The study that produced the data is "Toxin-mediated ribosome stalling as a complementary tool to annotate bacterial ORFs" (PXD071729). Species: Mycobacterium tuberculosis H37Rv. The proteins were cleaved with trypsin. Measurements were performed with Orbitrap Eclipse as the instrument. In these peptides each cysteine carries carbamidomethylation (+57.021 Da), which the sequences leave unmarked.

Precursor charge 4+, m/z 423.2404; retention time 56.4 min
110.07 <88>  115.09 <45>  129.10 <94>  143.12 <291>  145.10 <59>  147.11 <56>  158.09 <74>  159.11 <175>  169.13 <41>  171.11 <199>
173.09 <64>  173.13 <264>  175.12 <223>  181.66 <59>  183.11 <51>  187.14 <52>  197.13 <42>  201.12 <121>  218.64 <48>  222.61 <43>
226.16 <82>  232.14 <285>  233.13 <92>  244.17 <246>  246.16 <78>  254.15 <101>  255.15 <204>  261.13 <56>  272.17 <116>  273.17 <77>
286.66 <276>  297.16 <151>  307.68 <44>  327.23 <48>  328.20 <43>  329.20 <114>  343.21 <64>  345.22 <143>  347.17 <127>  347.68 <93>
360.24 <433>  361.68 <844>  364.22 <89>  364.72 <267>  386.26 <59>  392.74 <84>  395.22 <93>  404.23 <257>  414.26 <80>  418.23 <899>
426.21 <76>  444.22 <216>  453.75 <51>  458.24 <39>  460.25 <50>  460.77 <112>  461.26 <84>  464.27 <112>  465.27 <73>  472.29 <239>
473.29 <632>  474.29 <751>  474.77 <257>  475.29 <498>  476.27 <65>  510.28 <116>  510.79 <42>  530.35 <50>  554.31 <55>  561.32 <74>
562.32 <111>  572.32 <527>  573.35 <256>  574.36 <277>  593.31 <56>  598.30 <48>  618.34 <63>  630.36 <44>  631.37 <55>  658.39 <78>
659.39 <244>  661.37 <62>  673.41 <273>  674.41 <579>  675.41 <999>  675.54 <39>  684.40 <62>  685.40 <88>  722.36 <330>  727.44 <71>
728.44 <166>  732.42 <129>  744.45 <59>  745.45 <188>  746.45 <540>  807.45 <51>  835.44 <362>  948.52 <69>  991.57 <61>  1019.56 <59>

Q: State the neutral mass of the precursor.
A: The m/z less the proton mass (1.00728), all multiplied by 4, is 1688.932 Da.

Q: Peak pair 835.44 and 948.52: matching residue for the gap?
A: They sit 113.08 apart, and that matches leucine or isoleucine (L/I) (residue mass 113.08).

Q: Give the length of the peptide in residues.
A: Number of residues: 15.

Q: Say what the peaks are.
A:
147.11 → y1
360.24 → y3
572.32 → y5
286.66 → y5²⁺
464.27 → b4
593.31 → b5
297.16 → b5²⁺
722.36 → b6
361.68 → b6²⁺
835.44 → b7
418.23 → b7²⁺
948.52 → b8
474.77 → b8²⁺
1019.56 → b9
510.28 → b9²⁺
129.10 → y1-H2O
343.21 → y3-NH3
458.24 → y4-NH3
554.31 → y5-H2O
807.45 → a7
991.57 → a9
426.21 → int PDGR
110.07 → Imm-H

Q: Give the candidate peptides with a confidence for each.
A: GRLHEELLAVPDGRK
Assignment confidence: 99%